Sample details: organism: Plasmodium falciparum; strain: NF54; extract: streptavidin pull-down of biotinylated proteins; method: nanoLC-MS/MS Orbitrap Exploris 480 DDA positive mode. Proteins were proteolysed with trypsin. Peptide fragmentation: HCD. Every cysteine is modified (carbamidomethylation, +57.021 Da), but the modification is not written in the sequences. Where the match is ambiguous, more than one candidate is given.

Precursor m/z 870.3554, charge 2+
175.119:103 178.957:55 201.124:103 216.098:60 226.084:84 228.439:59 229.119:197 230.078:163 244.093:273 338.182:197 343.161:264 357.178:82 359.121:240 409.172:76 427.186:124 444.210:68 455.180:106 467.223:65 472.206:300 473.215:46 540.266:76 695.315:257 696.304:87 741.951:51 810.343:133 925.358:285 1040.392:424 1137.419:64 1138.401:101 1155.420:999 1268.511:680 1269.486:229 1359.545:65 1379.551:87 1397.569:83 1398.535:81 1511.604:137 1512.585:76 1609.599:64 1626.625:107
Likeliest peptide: IDNELDDDDNNEYR
Confidence: very high
Chemical formula: C69H102N20O33
Mass error: +2.5 ppm
Measured neutral mass: 1738.696 Da
Labelled peaks: 175.119 (y1), 201.124 (a2), 216.098 (internal NE-CO), 226.084 (internal NE-H2O), 229.119 (b2), 230.078 (internal DN), 244.093 (internal NE), 338.182 (y2), 343.161 (b3), 357.178 (internal NEL), 359.121 (internal DNE), 444.210 (a4), 455.180 (b4-NH3), 467.223 (y3), 472.206 (b4), 695.315 (y5), 810.343 (y6), 925.358 (y7), 1040.392 (y8), 1137.419 (y9-H2O), 1138.401 (y9-NH3), 1155.420 (y9), 1268.511 (y10), 1379.551 (y11-H2O), 1397.569 (y11), 1511.604 (y12), 1609.599 (y13-NH3), 1626.625 (y13)